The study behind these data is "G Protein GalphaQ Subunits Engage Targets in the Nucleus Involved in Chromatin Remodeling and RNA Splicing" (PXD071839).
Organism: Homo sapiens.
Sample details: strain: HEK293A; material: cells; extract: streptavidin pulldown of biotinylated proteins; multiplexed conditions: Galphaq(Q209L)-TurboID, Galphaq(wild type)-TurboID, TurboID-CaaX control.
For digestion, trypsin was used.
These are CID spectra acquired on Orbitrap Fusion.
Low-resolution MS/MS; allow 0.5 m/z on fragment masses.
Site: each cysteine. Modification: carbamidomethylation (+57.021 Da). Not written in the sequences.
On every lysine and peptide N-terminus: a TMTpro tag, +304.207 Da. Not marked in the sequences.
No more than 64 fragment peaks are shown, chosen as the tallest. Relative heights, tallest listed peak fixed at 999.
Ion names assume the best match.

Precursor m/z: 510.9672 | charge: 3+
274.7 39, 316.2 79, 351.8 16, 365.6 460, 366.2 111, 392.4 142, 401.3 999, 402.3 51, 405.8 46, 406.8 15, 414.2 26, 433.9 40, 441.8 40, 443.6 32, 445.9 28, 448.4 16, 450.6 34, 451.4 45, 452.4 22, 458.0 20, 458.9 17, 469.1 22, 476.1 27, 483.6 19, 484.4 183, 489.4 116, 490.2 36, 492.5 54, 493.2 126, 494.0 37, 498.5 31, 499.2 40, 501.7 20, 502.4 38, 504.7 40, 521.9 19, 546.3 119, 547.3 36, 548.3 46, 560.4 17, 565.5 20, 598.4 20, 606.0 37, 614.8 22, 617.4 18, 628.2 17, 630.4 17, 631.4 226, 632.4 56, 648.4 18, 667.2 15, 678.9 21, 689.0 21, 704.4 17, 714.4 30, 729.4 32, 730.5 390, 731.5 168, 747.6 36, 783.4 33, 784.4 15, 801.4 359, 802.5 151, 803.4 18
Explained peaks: 392.4 [y8-H2O++]; 401.3 [y8++]; 414.2 [b6++]; 484.4 [b8-H2O++]; 489.4 [b2 or y4]; 493.2 [b8++]; 546.3 [y5]; 547.3 [y5 13C]; 617.4 [y6]; 631.4 [b4]; 632.4 [b4 13C]; 678.9 [b12++]; 704.4 [y7]; 730.5 [b5]; 731.5 [b5 13C]; 801.4 [y8]; 802.5 [y8 13C]
Top hit: ALAAVPSAGSVQR
Match probability: 99%
Modifications: only the fixed ones; Formula: C60[13C]7H116N18[15N]2O20; Mass error: -3.4 ppm; Matched intensity: 62%; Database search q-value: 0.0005; From protein: Protein scribble homolog (SCRIB, Q14160); Protein positions: 1270-1282; Species: Homo sapiens; Precursor neutral mass: 1529.880 Da; Order taken from the database: A1-A4, G9-Q12